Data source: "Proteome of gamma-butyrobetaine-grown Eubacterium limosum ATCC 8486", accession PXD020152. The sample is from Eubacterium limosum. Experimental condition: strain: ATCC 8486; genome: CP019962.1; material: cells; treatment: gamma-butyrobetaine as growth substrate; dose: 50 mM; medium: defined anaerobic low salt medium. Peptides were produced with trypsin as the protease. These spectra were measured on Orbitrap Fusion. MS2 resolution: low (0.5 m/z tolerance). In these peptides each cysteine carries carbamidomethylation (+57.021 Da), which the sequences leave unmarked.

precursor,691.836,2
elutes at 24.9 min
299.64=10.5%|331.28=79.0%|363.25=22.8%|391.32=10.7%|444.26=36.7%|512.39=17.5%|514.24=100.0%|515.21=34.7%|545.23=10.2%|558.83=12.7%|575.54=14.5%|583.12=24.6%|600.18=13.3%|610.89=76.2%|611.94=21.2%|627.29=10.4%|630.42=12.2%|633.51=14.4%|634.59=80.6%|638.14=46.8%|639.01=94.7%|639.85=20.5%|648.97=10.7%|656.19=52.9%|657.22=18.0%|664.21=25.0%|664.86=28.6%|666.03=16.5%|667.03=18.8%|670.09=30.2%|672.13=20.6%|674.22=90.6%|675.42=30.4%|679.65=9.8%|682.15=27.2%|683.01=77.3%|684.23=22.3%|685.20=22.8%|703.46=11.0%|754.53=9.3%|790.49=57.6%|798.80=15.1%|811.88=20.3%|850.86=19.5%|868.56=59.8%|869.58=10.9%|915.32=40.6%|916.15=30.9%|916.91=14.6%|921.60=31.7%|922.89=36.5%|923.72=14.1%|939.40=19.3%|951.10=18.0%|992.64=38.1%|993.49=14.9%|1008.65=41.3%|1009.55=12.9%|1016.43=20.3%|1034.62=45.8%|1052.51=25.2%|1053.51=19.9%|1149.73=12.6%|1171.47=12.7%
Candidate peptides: {"SMGVAM[Oxidation]SSATLPSK": 0.50, "SM[Oxidation]GVAMSSATLPSK": 0.45}
Ion assignments for the first candidate:
331.28: y3
444.26: y4
545.23: y5
703.46: y7
790.49: y8
1008.65: y10
583.12: y12 2+
939.40: b10
1052.51: b11
683.01: prec-H2O 2+
1009.55: y10 isotope
1053.51: b11 isotope